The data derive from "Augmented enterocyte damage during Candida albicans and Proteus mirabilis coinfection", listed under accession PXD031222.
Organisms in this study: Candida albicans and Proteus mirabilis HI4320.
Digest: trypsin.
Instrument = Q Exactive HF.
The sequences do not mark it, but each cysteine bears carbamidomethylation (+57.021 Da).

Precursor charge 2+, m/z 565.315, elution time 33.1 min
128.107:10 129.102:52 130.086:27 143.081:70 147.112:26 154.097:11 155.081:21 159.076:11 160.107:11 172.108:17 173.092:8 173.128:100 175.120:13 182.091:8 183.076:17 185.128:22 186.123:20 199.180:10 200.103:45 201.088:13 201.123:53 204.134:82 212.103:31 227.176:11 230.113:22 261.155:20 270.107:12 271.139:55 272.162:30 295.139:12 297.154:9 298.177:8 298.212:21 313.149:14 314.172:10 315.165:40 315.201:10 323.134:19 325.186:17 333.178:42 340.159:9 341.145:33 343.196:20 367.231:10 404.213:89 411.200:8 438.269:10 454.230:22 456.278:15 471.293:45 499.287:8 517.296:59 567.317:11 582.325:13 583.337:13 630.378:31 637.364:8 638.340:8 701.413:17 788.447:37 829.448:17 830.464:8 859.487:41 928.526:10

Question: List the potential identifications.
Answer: AAQASALLAEGK
Confidence: 99%
Next best: none

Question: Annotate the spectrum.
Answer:
* 147.112 = y1
* 204.134 = y2
* 333.178 = y3
* 404.213 = y4
* 517.296 = y5
* 630.378 = y6
* 701.413 = y7
* 788.447 = y8
* 859.487 = y9
* 143.081 = b2
* 271.139 = b3
* 129.102 = y1-H2O
* 130.086 = y1-NH3
* 186.123 = y2-H2O
* 315.165 = y3-H2O
* 499.287 = y5-H2O
* 411.200 = b5-H2O
* 159.076 = AS internal
* 172.108 = AQ-CO internal
* 173.092 = AE-CO internal
* 183.076 = AE-H2O internal
* 185.128 = AL internal
* 199.180 = LL-CO internal
* 200.103 = AQ internal
* 201.088 = AE internal
* 212.103 = ASA-H2O internal
* 227.176 = LL internal
* 230.113 = ASA internal
* 272.162 = SAL internal
* 298.212 = ALL internal
* 314.172 = LAE internal
* 343.196 = ASAL internal

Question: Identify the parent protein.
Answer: Thioredoxin (PMI2169, B4F1N7, Proteus mirabilis), residues 119 to 130.

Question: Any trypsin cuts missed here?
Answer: None were missed.